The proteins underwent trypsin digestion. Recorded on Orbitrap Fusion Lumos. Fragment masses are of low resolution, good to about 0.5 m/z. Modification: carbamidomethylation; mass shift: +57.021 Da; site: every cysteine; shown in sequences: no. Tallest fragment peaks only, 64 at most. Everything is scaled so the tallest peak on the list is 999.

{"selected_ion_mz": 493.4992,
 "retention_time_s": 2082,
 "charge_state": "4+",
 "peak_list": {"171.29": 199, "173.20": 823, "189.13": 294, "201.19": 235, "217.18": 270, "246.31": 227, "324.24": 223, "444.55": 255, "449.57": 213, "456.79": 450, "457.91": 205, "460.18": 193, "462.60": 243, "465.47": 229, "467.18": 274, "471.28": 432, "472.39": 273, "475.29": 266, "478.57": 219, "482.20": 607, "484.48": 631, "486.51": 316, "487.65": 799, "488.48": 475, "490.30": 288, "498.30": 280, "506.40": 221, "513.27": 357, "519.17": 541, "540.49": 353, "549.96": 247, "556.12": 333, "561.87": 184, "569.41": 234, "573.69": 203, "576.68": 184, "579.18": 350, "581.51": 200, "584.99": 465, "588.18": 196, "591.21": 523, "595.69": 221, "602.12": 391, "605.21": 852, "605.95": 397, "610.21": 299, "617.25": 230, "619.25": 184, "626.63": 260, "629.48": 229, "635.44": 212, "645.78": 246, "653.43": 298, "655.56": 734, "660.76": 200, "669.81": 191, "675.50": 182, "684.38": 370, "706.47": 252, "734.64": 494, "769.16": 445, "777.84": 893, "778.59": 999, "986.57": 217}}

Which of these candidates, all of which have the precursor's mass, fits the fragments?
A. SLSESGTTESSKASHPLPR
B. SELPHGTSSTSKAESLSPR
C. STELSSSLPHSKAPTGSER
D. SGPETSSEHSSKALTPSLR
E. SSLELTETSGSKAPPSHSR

Candidate A. b and y ions matched to peaks: 14 for A, 8 for B, 5 for C, 9 for D and 6 for E.

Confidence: 99%
Interpreted peaks: a2 173.20, b2 201.19, y13³⁺ 471.28, y4 482.20, b10²⁺ or y14³⁺ 490.30, y15³⁺ 519.17, y10²⁺ 540.49, y17³⁺ 591.21, y11²⁺ 605.21, y5 619.25, y12²⁺ 655.56, y6 706.47, y14²⁺ 734.64, y15²⁺ 777.84